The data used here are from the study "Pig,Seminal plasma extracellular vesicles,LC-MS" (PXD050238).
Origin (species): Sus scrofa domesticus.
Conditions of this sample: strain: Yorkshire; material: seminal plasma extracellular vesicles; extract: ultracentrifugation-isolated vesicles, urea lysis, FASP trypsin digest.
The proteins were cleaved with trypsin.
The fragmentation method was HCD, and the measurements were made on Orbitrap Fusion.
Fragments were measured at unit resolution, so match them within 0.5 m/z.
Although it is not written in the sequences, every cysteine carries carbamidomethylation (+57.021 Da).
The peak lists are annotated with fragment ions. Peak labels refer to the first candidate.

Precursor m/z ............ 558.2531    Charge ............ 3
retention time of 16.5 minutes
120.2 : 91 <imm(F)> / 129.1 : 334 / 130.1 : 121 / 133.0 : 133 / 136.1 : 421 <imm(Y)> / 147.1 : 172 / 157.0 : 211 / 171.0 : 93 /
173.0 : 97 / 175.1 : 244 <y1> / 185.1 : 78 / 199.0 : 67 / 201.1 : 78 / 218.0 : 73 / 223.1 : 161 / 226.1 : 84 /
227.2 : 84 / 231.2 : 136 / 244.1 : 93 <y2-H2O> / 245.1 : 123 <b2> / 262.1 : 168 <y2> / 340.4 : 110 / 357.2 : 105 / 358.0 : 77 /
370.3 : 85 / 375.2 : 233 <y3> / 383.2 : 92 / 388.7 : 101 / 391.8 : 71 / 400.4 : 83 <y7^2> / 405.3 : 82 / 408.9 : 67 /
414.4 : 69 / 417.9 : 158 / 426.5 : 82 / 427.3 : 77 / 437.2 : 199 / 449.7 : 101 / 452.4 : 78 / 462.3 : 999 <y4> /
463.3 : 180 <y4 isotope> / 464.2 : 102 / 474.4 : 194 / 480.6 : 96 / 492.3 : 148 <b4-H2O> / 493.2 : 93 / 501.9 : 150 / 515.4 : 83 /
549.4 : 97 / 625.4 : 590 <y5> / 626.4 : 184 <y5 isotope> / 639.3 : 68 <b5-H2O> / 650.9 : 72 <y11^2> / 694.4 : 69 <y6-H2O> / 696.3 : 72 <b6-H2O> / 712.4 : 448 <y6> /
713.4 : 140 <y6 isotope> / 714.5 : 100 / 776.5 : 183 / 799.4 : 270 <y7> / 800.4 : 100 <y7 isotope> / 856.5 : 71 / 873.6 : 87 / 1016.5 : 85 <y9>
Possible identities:
  EDKHFGCSSYSISR | 99%
Formula: C70H105N21O25S; Calculated monoisotopic mass: 1671.7311 Da; Precursor mass error: +3.8 ppm; Matched intensity: 51%; Cleavages seen: 10 of 13; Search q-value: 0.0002; Protein match: Cathepsin B (CTSB, A1E295)